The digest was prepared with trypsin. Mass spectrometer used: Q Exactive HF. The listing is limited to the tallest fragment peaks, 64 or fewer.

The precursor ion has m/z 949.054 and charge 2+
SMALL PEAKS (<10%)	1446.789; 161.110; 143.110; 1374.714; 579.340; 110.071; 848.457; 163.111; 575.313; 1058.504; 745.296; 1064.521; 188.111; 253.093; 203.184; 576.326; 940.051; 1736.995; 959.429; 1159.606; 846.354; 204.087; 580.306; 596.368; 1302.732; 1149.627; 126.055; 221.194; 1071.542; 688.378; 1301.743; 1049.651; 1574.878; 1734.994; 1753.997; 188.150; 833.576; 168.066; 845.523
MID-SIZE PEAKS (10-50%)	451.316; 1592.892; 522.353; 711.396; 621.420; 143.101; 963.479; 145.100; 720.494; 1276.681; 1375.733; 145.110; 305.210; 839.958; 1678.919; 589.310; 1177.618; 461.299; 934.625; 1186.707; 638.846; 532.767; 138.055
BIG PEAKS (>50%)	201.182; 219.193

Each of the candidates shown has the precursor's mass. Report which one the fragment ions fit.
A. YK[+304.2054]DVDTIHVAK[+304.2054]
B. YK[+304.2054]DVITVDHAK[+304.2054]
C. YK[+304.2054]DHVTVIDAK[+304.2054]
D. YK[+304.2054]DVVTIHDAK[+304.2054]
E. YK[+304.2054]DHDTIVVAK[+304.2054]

It's E: YK[+304.2054]DHDTIVVAK[+304.2054].

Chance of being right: 99%
Fragment ions: 110.071 (imm. H); 253.093 (int. DH); 305.210 (tag ion); 451.316 (y(1)); 522.353 (y(2)); 532.767 (b(6)++); 579.340 (b(2)-NH3); 580.306 (b(7)-H2O++); 589.310 (b(7)++); 596.368 (b(2)); 621.420 (y(3)); 638.846 (b(8)++); 688.378 (b(9)++); 711.396 (b(3)); 720.494 (y(4)); 833.576 (y(5)); 848.457 (b(4)); 934.625 (y(6)); 940.051 (precursor-H2O++); 963.479 (b(5)); 1049.651 (y(7)); 1064.521 (b(6)); 1159.606 (b(7)-H2O); 1177.618 (b(7)); 1186.707 (y(8)); 1276.681 (b(8)); 1301.743 (y(9)); 1375.733 (b(9)); 1446.789 (b(10))